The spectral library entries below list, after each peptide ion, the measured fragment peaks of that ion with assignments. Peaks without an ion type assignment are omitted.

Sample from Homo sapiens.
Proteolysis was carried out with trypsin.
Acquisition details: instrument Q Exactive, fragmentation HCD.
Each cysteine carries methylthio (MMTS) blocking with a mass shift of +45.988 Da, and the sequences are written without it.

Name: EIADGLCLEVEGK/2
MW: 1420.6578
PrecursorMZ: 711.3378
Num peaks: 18
129.102 9 y1-H2O
147.112 9 y1
187.071 7 internal-AD
204.134 18 y2
215.139 100 a2
225.123 5 b2-H2O
235.092 5 internal-LC-CO
243.134 19 b2
244.093 15 internal-ADG
263.087 6 internal-LC
315.167 21 y3-H2O
333.177 16 y3
392.131 8 internal-CLE
432.244 16 y4
657.349 7 y6-NH3
674.371 7 y6
823.362 26 y7
1179.540 15 y11
Certainty: 99%

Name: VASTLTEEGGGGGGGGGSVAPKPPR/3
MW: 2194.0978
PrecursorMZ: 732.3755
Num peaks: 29
171.077 8 internal-ST-H2O
171.113 31 b2
175.119 26 y1
189.086 9 internal-ST
197.128 5 internal-TL-H2O
203.102 8 internal-TE-CO
215.139 8 internal-TL
231.097 5 internal-TE
240.134 11 b3-H2O
244.092 7 internal-EGG
249.159 44 y4^2+
258.144 11 b3
341.183 13 b4-H2O
355.198 9 internal-SVAP
369.224 100 y3
373.206 7 internal-ASTL
594.374 80 y5
625.832 19 y15^2+
654.350 9 y16^2+
665.410 45 y6
682.853 32 y17^2+
738.371 25 y18-H2O^2+
747.376 35 y18^2+
747.879 36 y18^2+ M+1
851.501 10 y8
862.419 34 y20^2+
965.560 13 y10
1022.569 26 y11
1079.593 13 y12
Certainty: 99%